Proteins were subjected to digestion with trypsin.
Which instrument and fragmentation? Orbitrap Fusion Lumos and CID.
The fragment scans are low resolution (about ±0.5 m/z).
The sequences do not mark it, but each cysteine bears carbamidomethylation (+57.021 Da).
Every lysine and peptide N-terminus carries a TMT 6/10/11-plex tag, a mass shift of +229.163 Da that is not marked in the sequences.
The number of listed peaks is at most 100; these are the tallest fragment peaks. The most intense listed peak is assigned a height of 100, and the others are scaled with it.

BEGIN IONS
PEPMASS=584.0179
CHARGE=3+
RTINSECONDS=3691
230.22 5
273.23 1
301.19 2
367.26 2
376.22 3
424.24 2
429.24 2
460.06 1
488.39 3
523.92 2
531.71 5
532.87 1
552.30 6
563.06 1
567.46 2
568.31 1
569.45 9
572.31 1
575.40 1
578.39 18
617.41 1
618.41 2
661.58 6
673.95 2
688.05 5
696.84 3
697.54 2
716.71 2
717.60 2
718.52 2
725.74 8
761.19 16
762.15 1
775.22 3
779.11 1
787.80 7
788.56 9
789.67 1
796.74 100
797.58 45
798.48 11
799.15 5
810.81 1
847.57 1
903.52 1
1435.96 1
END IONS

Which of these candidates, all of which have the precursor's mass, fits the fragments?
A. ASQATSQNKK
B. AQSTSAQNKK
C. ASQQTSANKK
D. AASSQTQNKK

It is B, AQSTSAQNKK.

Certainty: 99%
What each peak is: 301.19 = b1, 376.22 = y1, 424.24 = y3++, 567.46 = y6++, 578.39 = parent-H2O+++, 661.58 = y8++, 688.05 = b9++, 725.74 = y9++, 775.22 = b6, 903.52 = b7